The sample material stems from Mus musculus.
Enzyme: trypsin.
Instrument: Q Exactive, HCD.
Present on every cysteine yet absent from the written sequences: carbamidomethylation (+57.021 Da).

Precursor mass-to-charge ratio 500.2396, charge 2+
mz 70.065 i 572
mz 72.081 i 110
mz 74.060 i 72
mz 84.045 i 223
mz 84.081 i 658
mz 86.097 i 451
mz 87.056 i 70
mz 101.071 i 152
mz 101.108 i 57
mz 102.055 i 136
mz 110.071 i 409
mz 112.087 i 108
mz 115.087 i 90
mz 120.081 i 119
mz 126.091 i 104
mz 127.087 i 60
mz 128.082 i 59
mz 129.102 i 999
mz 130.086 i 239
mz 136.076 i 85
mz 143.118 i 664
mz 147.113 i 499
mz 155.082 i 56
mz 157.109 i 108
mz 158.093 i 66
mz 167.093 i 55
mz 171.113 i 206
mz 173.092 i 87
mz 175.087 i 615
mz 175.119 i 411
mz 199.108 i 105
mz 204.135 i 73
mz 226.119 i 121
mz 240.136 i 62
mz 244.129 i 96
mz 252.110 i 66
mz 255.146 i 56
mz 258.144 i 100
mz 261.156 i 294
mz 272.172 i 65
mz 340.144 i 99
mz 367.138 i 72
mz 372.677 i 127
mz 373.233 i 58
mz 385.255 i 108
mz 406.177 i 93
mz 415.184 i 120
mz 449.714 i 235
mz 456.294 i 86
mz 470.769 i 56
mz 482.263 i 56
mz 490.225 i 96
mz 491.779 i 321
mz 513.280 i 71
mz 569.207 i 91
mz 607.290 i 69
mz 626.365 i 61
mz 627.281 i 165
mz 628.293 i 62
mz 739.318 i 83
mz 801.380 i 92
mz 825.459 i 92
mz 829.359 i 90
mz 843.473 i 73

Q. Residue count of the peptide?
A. 9 residues in total.

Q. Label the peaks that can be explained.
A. immonium P at 70.065, a(1) at 74.060, immonium Q-NH3 at 84.045, immonium K-NH3 at 84.081, immonium Q at 101.071, immonium K at 101.108, immonium H at 110.071, y(1)-H2O at 129.102, y(1)-NH3 at 130.086, y(1) at 147.113, a(2) at 171.113, b(2) at 199.108, y(2)-NH3 at 258.144, y(6)++ at 372.677, y(8)++ at 449.714, y(5) at 607.290

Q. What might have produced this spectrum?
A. TPGHACTQK, near certain, 99%

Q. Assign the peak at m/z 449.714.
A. m/z 449.714 corresponds to y(8)++, i.e. the last 8 residues (PGHACTQK), charge 2+.